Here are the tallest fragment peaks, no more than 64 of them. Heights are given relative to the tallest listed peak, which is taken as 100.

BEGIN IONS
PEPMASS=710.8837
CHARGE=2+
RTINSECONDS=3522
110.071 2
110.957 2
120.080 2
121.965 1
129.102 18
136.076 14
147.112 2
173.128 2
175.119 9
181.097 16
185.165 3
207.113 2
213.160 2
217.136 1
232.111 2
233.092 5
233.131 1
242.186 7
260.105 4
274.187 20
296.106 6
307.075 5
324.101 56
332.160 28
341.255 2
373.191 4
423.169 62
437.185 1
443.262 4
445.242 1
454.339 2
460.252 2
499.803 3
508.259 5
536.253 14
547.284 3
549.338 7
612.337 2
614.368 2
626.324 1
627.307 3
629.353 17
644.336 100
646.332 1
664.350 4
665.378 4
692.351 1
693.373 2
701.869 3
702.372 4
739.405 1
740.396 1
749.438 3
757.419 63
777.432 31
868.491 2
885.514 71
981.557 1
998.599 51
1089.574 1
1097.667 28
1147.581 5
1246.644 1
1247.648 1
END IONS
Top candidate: YC[Carbamidomethyl]VIKLPSGEVR
Confidence: 99%
Could also be: n/a
Formula: C63H105N17O18S
Bond coverage: 10 of 11
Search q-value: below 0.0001
Stretches of unproven order: G9-E10
Fragment ions:
y1: 175.119
y2: 274.187
y4: 460.252
y5: 547.284
y6: 644.336
y7: 757.419
y8: 885.514
y8^2: 443.262
y9: 998.599
y9^2: 499.803
y10: 1097.667
y10^2: 549.338
y11^2: 629.353
b2: 324.101
b3: 423.169
b4: 536.253
b5: 664.350
b6: 777.432
b10: 1147.581
b11: 1246.644
y6-H2O: 626.324
y6-NH3: 627.307
y7-H2O: 739.405
y7-NH3: 740.396
y8-NH3: 868.491
b5-H2O: 646.332
a2: 296.106
a4: 508.259
a6: 749.438
p-NH3^2: 702.372
internal VI-CO: 185.165
internal VI: 213.160
internal C[Carbamidomethyl]V-CO: 232.111
internal IK: 242.186
internal C[Carbamidomethyl]V: 260.105
internal VIK: 341.255
internal C[Carbamidomethyl]VI: 373.191
internal VIKL: 454.339
Imm-Y: 136.076
b11 isotope: 1247.648

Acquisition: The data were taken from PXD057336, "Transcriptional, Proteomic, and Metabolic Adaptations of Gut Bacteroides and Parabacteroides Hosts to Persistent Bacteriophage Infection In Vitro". The proteins had been digested by trypsin. Fragmentation: HCD; instrument: Orbitrap Exploris 480.